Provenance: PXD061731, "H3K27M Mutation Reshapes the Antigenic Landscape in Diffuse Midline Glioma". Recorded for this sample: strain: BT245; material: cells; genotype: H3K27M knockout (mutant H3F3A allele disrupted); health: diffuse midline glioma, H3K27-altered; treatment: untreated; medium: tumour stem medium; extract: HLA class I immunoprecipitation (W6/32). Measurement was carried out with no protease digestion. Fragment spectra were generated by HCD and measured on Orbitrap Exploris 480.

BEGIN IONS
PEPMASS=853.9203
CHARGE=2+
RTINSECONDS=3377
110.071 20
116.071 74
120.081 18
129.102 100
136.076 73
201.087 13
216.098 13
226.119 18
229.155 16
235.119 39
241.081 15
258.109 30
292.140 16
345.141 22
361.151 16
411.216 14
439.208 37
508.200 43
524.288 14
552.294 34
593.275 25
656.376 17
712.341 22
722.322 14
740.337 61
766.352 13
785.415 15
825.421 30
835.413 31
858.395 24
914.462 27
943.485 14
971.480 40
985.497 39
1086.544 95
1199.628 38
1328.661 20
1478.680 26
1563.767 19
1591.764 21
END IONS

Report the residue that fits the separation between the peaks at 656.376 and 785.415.
A difference of 129.039 is observed; it matches glutamate (E), residue mass 129.043.

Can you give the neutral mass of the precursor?
1705.826 Da, obtained as 2 × (m/z − 1.00728).

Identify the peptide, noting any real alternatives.
YSQEITAEEAREALP (very high)

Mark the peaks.
116.071: y1 | 229.155: y2 | 656.376: y6 | 785.415: y7 | 914.462: y8 | 985.497: y9 | 1086.544: y10 | 1199.628: y11 | 1328.661: y12 | 508.200: b4 | 1478.680: b13 | 1591.764: b14 | 361.151: b3-H2O | 1563.767: a14 | 201.087: int AE | 216.098: int SQ | 258.109: int QE | 345.141: int SQE | 136.076: immonium Y

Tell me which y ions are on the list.
y1, y2, y6, y7, y8, y9, y10, y11 and y12.

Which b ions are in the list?
b4, b13 and b14.

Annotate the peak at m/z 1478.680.
The ion b13 accounts for m/z 1478.680: the first 13 residues (YSQEITAEEAREA), charge 1+.

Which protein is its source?
Vacuolar-sorting protein SNF8 (SNF8, Q96H20), residues 244 to 258.